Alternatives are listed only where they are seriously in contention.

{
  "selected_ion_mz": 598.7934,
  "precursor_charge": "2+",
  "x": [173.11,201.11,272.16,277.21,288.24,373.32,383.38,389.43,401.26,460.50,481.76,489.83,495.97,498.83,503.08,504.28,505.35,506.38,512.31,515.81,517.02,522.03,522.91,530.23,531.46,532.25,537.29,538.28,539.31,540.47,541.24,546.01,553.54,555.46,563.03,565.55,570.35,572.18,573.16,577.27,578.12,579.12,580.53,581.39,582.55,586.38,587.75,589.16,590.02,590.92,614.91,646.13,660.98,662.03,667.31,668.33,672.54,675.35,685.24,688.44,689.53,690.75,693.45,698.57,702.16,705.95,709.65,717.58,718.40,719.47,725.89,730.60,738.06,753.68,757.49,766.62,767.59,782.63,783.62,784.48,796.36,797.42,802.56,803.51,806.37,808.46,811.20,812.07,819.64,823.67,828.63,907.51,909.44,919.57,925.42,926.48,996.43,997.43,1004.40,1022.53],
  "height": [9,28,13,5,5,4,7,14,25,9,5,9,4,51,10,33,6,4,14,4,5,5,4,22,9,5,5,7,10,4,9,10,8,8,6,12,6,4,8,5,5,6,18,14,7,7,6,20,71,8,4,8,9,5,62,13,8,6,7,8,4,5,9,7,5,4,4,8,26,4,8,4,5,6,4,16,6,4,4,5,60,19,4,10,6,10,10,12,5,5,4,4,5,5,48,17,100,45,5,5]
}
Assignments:
173.11 a2
201.11 b2
272.16 b3
288.24 y2
401.26 b4
498.83 y8++
504.28 y4
505.35 y4 13C
512.31 b5-H2O
530.23 b5
555.46 y9++
590.02 precursor-H2O++
667.31 y5
668.33 y5 13C
675.35 b6-H2O
796.36 y6
797.42 y6 13C
808.46 b7
909.44 b8
925.42 y7
926.48 y7 13C
996.43 y8
997.43 y8 13C
1004.40 b9-H2O
1022.53 b9
Best hit: SLAEEYDTIR - secure
Calculated monoisotopic mass: 1195.5721 Da
Bonds covered: 9 of 9
Measured neutral mass: 1195.572 Da
Order taken from the database: none

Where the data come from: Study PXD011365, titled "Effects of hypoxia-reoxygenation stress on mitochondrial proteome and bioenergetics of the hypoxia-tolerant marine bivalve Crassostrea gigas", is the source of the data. Sample origin: Magallana gigas. Recorded for this sample: material: gill mitochondria; extract: phosphoprotein-enriched mitochondrial proteins. enzyme=trypsin. Low-resolution MS/MS; allow 0.5 m/z on fragment masses.